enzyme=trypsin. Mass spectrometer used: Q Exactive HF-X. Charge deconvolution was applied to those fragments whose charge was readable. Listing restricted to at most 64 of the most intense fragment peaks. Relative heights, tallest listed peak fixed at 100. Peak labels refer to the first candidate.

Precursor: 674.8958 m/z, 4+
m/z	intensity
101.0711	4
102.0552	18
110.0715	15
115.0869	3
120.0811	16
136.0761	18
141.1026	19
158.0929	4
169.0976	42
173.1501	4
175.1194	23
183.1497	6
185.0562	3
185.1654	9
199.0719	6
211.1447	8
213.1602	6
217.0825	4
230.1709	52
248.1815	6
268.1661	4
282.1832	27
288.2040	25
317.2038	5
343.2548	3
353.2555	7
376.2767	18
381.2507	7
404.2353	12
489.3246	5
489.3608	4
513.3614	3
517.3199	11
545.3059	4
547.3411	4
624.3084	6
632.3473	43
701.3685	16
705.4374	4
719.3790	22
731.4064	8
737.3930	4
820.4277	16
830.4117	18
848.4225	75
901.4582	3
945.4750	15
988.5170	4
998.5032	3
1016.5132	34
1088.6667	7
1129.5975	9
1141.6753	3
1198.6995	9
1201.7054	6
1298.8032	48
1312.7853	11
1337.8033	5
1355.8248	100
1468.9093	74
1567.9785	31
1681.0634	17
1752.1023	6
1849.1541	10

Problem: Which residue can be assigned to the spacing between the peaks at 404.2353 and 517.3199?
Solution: That is a gap of 113.0846, so it matches leucine or isoleucine (L/I) (residue mass 113.0841).

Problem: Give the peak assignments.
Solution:
ion	m/z
imm(Q)	101.0711
imm(E)	102.0552
int PA-CO	141.1026
y1-NH3	158.0929
int PA	169.0976
y1	175.1194
int PL-CO	183.1497
int LV-CO	185.1654
int SE-H2O	199.0719
int PL	211.1447
int LV	213.1602
int SE	217.0825
intact tag	230.1709
int LGP	268.1661
int PAL	282.1832
y2	288.2040
b1	317.2038
int PALV	381.2507
b2	404.2353
a3	489.3246
b3	517.3199
y4	545.3059
b4	632.3473
b5-H2O	701.3685
b5	719.3790
y6	731.4064
a6	820.4277
b6-H2O	830.4117
b6	848.4225
b7	945.4750
a8	988.5170
b8-H2O	998.5032
b8	1016.5132
y7	1088.6667
b9	1129.5975
y9	1298.8032
y10-H2O	1337.8033
y10	1355.8248
y11	1468.9093
y12	1567.9785
y13	1681.0634
y14	1752.1023
y15	1849.1541

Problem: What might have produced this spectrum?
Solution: [TMT6plex]-SSIDSEPALVLGPLK[TMT6plex]SVQELR (high, 99%)

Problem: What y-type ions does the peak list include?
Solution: y1, y2, y4, y6, y7, y9, y10, y11, y12, y13, y14 and y15.

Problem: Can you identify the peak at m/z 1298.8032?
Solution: m/z 1298.8032 is y9: the last 9 residues (PLKSVQELR), charge 1+.

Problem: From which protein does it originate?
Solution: BOS complex subunit NOMO1 (NOMO1, Q15155), residues 686 to 706 (other genes whose proteins hold it: 2).

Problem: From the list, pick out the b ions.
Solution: b1, b2, b3, b4, b5, b6, b7, b8 and b9.